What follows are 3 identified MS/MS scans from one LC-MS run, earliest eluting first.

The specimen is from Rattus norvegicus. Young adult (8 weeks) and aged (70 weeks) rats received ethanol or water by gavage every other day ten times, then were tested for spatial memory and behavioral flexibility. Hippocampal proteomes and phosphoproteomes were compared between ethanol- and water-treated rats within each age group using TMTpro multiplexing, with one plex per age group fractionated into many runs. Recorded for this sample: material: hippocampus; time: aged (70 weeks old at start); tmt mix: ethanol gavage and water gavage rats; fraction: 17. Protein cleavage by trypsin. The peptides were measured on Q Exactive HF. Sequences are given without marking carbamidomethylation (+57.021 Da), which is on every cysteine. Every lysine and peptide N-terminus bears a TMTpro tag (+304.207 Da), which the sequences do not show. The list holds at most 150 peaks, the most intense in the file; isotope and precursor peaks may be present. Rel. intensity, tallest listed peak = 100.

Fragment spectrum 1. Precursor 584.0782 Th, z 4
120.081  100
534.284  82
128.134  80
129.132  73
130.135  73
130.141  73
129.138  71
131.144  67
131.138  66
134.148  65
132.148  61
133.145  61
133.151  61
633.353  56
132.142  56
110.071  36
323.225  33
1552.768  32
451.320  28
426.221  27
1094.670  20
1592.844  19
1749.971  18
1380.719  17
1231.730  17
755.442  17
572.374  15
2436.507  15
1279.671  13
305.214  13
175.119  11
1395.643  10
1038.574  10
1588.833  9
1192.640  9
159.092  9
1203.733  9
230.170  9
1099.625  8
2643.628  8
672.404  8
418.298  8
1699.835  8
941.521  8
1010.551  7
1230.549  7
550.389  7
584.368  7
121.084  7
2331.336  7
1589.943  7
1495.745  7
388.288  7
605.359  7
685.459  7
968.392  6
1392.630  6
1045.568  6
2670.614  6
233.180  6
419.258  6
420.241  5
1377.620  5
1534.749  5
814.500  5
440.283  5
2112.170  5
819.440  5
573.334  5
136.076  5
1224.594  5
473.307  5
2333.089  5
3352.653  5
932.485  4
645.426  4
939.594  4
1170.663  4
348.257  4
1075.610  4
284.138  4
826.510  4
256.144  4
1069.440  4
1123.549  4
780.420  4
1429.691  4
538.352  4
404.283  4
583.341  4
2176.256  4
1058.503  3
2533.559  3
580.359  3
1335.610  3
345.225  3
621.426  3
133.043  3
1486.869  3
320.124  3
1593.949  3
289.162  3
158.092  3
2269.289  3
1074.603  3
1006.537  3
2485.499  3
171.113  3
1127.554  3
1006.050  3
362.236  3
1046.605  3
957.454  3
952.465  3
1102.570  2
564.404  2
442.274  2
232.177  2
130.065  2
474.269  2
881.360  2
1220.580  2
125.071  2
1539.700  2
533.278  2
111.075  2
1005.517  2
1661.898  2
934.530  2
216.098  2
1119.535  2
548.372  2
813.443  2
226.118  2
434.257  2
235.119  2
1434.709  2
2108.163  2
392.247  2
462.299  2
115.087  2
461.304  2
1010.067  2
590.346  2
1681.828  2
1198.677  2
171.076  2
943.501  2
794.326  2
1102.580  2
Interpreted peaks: y1 +R (175.119), y3 +GI (345.225), y4 +E (474.269), y5 +V (573.334), y6 +V (672.404), y7 +M(ox) (819.440), y8 +W (1005.517), y9 +P (1102.570), b1 +L (418.298), b4 +KED (1094.670), b5 +H (1231.730), b8 +PWM(ox) (1661.898), y1-NH3 (158.092), y7-CH4SO (755.442), y8-CH4SO (941.521), y9-CH4SO (1038.574), a5 (1203.733), immonium H (110.071), immonium W (159.092), intact tag (305.214), tag reporter (128.134), tag reporter (129.132), tag reporter (129.138), tag reporter (130.135), tag reporter (130.141), tag reporter (131.138), tag reporter (131.144), tag reporter (132.142), tag reporter (132.148), tag reporter (133.145), tag reporter (133.151), tag reporter (134.148), immonium H isotope (111.075)
ID: LKEDHPWM(ox)VVEGIR
Estimated confidence: 90%
Modified residues: oxidation on M8; Share of listed intensity explained: 53%; Observed mass: 2332.284 Da

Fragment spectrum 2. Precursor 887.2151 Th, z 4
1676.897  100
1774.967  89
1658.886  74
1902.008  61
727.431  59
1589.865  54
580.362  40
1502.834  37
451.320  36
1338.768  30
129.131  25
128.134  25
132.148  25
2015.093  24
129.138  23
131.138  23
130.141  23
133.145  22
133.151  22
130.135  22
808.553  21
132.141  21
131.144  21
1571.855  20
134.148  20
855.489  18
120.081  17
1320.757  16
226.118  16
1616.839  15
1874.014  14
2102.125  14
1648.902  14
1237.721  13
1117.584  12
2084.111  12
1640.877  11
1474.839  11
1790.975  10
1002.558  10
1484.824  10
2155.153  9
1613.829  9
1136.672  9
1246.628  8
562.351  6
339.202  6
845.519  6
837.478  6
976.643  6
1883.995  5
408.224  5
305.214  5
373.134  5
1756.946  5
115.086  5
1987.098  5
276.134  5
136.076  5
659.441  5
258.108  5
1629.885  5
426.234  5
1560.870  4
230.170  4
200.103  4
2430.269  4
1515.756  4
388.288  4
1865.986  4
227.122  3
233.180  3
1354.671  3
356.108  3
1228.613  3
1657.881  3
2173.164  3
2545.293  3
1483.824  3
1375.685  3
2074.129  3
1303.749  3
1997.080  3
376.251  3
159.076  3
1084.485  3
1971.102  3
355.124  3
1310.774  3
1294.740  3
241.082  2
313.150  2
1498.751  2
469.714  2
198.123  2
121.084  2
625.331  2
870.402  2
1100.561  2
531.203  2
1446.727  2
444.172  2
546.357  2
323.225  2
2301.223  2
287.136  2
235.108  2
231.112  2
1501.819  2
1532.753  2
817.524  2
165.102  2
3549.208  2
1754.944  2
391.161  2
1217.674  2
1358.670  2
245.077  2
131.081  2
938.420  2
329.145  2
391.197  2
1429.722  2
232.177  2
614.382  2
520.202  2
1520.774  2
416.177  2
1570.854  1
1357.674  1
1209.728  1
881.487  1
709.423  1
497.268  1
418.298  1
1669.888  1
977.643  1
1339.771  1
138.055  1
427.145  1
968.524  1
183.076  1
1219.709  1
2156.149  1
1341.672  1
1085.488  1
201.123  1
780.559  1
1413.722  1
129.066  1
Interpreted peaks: y1 +K (451.320), y2 +E (580.362), y3 +F (727.431), y4 +Q (855.489), y5 +F (1002.558), y6 +D (1117.584), y7 +E (1246.628), y10 +SAQ (1532.753), b1 +A (376.251), b2 +K (808.553), b4 +PA (976.643), b5 +C (1136.672), b6 +T (1237.721), b7 +T (1338.768), b8 +Y (1501.819), y2-H2O (562.351), y3-H2O (709.423), y4-H2O (837.478), y6-NH3 (1100.561), y7-H2O (1228.613), b6-H2O (1219.709), b7-H2O (1320.757), b8-H2O (1483.824), b9-H2O (1570.854), b10-H2O (1657.881), b11-H2O (1754.944), b12-NH3 (1883.995), b13-NH3 (1997.080), b14-NH3 (2084.111), a2 (780.559), a6 (1209.728), a7 (1310.774), internal SA-CO (131.081), internal SA (159.076), internal PQ-CO (198.123), internal AQ (200.103), internal LS (201.123), internal PQ (226.118), internal ED (245.077), internal QE (258.108), internal FQ (276.134), internal SAQ (287.136), internal SPQ (313.150), internal AQE (329.145), internal PQL (339.202), internal QED-H2O (355.124), internal QED (373.134), internal DFQ (391.161), internal SAQE (416.177), internal SPQL (426.234), internal AQED (444.172), internal PQLSA (497.268), internal QEDF (520.202), internal PQLSAQ (625.331), immonium F (120.081), immonium Y (136.076), intact tag (305.214), tag reporter (128.134), tag reporter (129.131), tag reporter (129.138), tag reporter (130.135), tag reporter (130.141), tag reporter (131.138), tag reporter (131.144), tag reporter (132.141), tag reporter (132.148), tag reporter (133.145), tag reporter (133.151), tag reporter (134.148), immonium F isotope (121.084), internal PQ isotope (227.122), b4 isotope (977.643), b7 isotope (1339.771)
ID: AKPACTTYSSPQLSAQEDFQFEK
Estimated confidence: 99%
Modified residues: only the fixed ones; Share of listed intensity explained: 50%; Observed mass: 3544.831 Da

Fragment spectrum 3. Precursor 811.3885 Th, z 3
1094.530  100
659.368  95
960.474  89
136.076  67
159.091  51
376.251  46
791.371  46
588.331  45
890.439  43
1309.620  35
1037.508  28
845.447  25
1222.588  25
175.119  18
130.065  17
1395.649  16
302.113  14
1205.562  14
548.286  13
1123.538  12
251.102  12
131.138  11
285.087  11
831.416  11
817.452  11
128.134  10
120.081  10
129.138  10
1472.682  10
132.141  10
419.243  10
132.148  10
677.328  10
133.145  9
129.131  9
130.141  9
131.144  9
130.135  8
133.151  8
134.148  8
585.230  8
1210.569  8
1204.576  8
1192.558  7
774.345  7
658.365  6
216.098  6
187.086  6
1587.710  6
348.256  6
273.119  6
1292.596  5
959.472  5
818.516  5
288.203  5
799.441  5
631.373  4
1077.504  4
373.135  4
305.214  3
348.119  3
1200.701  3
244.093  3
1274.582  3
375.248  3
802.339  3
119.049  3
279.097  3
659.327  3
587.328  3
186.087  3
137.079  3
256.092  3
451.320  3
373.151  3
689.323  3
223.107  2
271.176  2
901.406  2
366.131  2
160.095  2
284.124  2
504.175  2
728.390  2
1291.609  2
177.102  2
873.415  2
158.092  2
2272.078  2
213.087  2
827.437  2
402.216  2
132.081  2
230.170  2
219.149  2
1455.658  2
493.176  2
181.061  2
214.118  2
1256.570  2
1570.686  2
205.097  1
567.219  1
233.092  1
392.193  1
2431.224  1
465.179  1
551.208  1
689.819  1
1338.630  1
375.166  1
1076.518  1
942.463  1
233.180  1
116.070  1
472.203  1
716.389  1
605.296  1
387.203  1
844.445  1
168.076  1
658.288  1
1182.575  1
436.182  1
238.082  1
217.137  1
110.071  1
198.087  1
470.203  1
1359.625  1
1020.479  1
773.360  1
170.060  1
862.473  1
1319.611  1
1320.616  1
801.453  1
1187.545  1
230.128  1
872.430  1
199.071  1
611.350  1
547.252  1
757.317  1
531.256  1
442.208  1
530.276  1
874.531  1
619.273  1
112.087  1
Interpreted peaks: y1 +R (175.119), y2 +I (288.203), y3 +M (419.243), y4 +E (548.286), y5 +E (677.328), y6 +N (791.371), y7 +V (890.439), y8 +F (1037.508), y9 +G (1094.530), y10 +Q (1222.588), y11 +S (1309.620), y12 +Y (1472.682), y13 +D (1587.710), b1 +A (376.251), b3 +PD (588.331), b4 +A (659.368), b5 +W (845.447), b6 +D (960.474), b7 +Y (1123.538), b8 +S (1210.569), b9 +Q (1338.630), b10 +G (1395.649), y1-NH3 (158.092), y2-NH3 (271.176), y3-NH3 (402.216), y4-H2O (530.276), y4-NH3 (531.256), y6-H2O (773.360), y6-NH3 (774.345), y7-H2O (872.430), y7-NH3 (873.415), y8-NH3 (1020.479), y9-H2O (1076.518), y9-NH3 (1077.504), y10-H2O (1204.576), y10-NH3 (1205.562), y11-H2O (1291.609), y11-NH3 (1292.596), y12-NH3 (1455.658), y13-NH3 (1570.686), b5-H2O (827.437), b6-H2O (942.463), b8-H2O (1192.558), a1 (348.256), a4 (631.373), a5 (817.452), a8 (1182.575), internal GF-CO (177.102), internal QG (186.087), internal SQ-H2O (198.087), internal GF (205.097), internal PD (213.087), internal VN (214.118), internal SQ (216.098), internal YS-CO (223.107), internal YS-H2O (233.092), internal NE (244.093), internal YS (251.102), internal SQG (273.119), internal DY (279.097), internal PDA (284.124), internal WD (302.113), internal DYS-H2O (348.119), internal DYS (366.131), internal NEE (373.135), internal DAW (373.151), internal YSQG (436.182), internal WDY (465.179), internal PDAW (470.203), internal VNEE (472.203), internal NEEM (504.175), internal PDAWD (585.230), immonium R-NH3 (112.087), immonium F (120.081), immonium Y (136.076), immonium W (159.091), intact tag (305.214), tag reporter (128.134), tag reporter (129.131), tag reporter (129.138), tag reporter (130.135), tag reporter (130.141), tag reporter (131.138), tag reporter (131.144), tag reporter (132.141), tag reporter (132.148), tag reporter (133.145), tag reporter (133.151), tag reporter (134.148), immonium Y isotope (137.079), immonium W isotope (160.095)
ID: APDAWDYSQGFVNEEMIR
Estimated confidence: 99%
Modified residues: only the fixed ones; Share of listed intensity explained: 88%; Observed mass: 2431.144 Da